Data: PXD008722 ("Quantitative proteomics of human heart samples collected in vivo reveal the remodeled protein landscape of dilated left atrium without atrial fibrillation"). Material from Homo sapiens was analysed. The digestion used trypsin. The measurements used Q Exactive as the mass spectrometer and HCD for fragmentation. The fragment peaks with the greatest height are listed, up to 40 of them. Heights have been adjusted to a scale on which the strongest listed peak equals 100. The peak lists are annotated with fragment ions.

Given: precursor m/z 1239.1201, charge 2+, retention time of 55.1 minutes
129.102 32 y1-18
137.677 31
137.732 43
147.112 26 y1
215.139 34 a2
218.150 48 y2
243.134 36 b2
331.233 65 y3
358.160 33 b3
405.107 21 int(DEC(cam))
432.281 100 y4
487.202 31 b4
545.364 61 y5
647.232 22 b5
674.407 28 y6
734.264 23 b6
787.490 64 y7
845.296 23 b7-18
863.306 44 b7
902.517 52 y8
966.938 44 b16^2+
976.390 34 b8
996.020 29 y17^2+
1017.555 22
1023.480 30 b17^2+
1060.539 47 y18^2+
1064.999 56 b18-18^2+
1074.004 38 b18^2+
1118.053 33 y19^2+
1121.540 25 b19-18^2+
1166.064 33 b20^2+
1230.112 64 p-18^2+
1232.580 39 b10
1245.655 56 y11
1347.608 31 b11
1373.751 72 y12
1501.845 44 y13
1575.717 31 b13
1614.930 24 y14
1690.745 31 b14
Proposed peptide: LEDEC(cam)SELKKDIDDLELTLAK
Certainty: near certain
Also possible: none
Mods: carbamidomethylation on C5 | Order not shown by the fragments: L1-E2, I12-D13